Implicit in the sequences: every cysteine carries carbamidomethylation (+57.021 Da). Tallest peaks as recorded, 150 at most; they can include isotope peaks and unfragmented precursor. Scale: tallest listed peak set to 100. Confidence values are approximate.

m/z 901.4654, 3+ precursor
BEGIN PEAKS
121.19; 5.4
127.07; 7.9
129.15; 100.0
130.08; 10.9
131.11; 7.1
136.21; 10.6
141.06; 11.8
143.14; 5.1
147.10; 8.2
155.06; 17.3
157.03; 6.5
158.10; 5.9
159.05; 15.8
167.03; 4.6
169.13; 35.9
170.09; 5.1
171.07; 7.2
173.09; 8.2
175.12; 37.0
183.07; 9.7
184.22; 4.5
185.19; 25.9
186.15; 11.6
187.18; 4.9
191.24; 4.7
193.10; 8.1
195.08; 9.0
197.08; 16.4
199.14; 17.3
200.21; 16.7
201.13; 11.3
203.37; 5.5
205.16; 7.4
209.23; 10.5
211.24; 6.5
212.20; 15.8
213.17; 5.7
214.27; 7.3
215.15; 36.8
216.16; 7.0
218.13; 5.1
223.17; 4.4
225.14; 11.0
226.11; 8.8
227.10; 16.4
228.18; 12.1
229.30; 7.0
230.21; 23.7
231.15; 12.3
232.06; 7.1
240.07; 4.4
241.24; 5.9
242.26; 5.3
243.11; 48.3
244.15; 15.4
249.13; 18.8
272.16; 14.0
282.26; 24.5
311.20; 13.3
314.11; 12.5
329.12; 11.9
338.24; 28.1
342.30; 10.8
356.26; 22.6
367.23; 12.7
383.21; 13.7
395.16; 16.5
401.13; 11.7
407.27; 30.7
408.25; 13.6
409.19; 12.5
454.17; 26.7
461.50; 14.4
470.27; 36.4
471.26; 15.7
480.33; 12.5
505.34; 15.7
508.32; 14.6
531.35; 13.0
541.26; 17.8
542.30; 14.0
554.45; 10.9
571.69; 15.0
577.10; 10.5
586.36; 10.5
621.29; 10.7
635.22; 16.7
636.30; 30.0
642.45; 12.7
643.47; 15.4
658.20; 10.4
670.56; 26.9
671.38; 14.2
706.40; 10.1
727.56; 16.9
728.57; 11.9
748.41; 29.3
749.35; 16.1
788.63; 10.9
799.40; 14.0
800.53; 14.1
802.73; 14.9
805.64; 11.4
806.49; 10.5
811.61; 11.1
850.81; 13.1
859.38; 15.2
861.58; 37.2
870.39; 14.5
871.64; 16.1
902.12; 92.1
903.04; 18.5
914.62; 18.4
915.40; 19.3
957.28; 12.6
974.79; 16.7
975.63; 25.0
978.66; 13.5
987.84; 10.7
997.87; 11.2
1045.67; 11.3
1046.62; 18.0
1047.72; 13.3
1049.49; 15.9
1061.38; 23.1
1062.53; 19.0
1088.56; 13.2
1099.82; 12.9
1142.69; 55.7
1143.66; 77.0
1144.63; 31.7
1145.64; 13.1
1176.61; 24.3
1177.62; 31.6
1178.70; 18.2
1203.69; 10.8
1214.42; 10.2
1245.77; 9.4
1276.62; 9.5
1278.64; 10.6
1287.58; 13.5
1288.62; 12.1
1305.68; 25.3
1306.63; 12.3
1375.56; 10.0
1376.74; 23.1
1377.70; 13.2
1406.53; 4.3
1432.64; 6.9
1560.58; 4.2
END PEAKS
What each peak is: y1 at 175.12, a2 at 249.13, y3 at 407.27, b5 at 635.22, y6 at 748.41, y6 iso1 at 749.35, y16^2+ at 850.81, y7 at 861.58, y9 at 1045.67, a9 at 1088.56, y10 at 1142.69, b22^2+ at 1214.42, b13 at 1432.64
Peptide: EFDNEDRPLSAGTKPALLIIDMTR - 0.99
PTMs: none; Chemical formula: C117H192N32O39S; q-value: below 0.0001; Measured neutral mass: 2701.374 Da; Order not shown by the fragments: E1-E5, D6-P8, L9-T13, A16-L17, I19-D21

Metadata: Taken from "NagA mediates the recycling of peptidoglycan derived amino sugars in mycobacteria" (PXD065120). Organism(s): Mycolicibacterium smegmatis. Recorded for this sample: material: whole cells; medium: Middlebrook 7H9; time: mid-exponential phase (OD600 0.8); genotype: wild type. The proteins were cleaved with trypsin. Spectra were acquired on Orbitrap Fusion. The fragment scans are low resolution (about ±0.5 m/z).